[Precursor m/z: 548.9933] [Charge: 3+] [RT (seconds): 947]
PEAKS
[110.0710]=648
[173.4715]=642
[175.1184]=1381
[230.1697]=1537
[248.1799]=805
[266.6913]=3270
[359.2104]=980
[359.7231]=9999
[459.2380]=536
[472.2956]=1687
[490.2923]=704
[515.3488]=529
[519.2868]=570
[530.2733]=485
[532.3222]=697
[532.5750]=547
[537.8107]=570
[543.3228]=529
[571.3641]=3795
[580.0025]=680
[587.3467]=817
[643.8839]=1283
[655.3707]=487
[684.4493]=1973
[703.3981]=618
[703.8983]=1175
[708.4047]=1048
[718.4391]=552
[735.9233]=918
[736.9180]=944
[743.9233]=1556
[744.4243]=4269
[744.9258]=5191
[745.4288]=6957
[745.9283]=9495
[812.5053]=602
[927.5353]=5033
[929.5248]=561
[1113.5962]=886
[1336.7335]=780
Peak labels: 175.12 y1, 266.69 y2++, 718.44 y4, 359.72 y4++, 537.81 y7++, 587.35 y8++, 643.88 y9++, 359.21 b1, 472.30 b2, 571.36 b3, 684.45 b4, 812.51 b5, 927.54 b6, 1113.60 b8, 735.92 b9++, 515.35 y2-NH3, 543.32 p-NH3+++, 230.17 whole tag
Likeliest peptide: (+229.16)-ELVLQDGEK(+229.16)R (99%)
Chemical formula: C66[13C]8H127N17[15N]2O22
Monoisotopic mass: 1643.9612 Da
Mass error: -1.9 ppm
Explained intensity: 48%
Bond coverage: 8 of 9
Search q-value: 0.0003
Protein: Fumarylacetoacetase (CTHT_0044780, G0S971)
Location: 393-402

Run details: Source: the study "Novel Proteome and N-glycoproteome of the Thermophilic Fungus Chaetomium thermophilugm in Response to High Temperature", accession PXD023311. Sample from Thermochaetoides thermophila. Sample details: strain: CGMCC 3.17990; material: mycelium; medium: CCM medium; time: 3 days growth; temperature: 30, 50 and 55 °C mixed in one TMT set; fraction: 13. Digested with trypsin. Spectra were recorded on Q Exactive Plus using HCD fragmentation.